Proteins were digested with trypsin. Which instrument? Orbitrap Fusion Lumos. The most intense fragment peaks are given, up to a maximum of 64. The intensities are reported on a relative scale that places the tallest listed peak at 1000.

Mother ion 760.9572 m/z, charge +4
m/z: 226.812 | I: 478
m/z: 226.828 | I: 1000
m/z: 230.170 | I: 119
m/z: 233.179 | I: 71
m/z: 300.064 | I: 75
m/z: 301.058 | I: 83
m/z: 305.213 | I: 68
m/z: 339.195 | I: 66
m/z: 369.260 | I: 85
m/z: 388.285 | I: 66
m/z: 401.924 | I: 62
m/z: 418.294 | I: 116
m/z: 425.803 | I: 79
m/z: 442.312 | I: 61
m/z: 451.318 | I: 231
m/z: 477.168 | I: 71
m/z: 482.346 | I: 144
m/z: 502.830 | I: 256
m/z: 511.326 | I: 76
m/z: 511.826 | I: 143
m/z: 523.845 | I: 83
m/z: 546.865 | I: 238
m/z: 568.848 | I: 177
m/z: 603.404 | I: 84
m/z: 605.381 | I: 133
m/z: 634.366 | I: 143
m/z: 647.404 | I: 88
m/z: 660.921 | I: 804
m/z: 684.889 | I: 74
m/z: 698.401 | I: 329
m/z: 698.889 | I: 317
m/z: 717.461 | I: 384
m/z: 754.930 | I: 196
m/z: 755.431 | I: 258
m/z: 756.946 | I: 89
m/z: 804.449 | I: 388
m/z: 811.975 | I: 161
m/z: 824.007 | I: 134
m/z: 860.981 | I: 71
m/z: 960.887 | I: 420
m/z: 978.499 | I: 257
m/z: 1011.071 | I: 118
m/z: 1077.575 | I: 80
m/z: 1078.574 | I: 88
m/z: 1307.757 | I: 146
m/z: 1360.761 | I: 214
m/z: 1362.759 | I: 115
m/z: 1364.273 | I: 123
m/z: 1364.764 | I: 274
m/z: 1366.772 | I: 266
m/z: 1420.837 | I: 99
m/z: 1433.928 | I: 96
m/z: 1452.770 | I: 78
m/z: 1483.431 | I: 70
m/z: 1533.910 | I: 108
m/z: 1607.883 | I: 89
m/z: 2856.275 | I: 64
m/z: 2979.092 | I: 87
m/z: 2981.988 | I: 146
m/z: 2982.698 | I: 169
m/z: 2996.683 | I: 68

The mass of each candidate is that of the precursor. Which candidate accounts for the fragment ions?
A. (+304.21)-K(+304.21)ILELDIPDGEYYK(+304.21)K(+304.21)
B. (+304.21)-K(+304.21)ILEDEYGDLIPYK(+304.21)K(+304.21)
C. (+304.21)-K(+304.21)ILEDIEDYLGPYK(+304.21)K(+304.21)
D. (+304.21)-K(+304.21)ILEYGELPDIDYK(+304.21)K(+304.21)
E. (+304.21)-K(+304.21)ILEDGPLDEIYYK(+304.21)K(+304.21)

Option A: (+304.21)-K(+304.21)ILELDIPDGEYYK(+304.21)K(+304.21).

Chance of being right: 99%
Fragment ions:
660.92 b6++
804.45 y8++
717.46 b7++
698.40 y6++
546.87 b4++
451.32 y1
482.35 b3++
605.38 y4++
1433.93 b7
1607.88 y8
369.26 b1++
603.40 b5++
523.85 y3++
425.80 b2++
860.98 y9++
305.21 cleaved tag
442.31 y2++